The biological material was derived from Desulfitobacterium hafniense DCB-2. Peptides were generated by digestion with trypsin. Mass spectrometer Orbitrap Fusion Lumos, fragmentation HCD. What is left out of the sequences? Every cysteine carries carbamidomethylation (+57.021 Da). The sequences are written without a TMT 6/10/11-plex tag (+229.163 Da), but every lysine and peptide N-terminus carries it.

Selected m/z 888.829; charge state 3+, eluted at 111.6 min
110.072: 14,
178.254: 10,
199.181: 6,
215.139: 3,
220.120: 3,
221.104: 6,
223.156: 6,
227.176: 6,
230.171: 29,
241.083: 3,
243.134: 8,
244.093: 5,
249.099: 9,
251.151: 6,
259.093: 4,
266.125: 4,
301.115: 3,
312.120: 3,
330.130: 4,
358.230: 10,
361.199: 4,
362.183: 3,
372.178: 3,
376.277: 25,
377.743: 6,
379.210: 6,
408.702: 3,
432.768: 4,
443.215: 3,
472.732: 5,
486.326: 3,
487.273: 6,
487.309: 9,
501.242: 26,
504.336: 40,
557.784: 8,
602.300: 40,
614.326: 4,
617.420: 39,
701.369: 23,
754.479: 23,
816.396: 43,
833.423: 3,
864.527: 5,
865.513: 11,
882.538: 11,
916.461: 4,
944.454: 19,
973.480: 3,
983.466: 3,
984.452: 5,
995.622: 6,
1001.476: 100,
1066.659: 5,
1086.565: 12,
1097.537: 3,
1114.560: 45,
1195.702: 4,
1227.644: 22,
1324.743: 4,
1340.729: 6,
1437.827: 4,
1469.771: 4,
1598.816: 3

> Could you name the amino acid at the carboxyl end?
K = lysine.

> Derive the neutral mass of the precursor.
2663.465 Da, found by subtracting 1.00728 from the m/z and multiplying the difference by 3.

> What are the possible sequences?
QEDVDQGILLEEAIQHLQK - 99%

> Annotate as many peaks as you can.
1001.476 = b7, 1114.560 = b8, 816.396 = b5, 602.300 = b3, 504.336 = y2, 617.420 = y3, 230.171 = intact tag, 376.277 = y1, 701.369 = b4, 754.479 = y4, 1227.644 = b9, 944.454 = b6, 110.072 = imm. H, 1086.565 = a8, 865.513 = y5-NH3, 882.538 = y5, 358.230 = b1, 487.309 = y2-NH3, 243.134 = int LE, 199.181 = int IL-CO, 995.622 = y6, 487.273 = b2, 1340.729 = b10, 377.743 = y4^2, 379.210 = int IQH, 251.151 = int HL, 223.156 = int HL-CO, 227.176 = int IL, 984.452 = b7-NH3, 244.093 = int DQ, 1066.659 = y7, 1324.743 = y9, 259.093 = int EE, 330.130 = int DVD, 1469.771 = b11, 916.461 = a6, 1195.702 = y8, 1437.827 = y10, 266.125 = int QH, 443.215 = int LEEA, 372.178 = int LEE, 486.326 = y2-H2O, 301.115 = int DQG, 1097.537 = b8-NH3, 973.480 = a7, 1598.816 = b12, 241.083 = int EE-H2O, 215.139 = int LE-CO, 983.466 = b7-H2O

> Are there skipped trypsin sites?
None.

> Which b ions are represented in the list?
b1, b2, b3, b4, b5, b6, b7, b8, b9, b10, b11 and b12.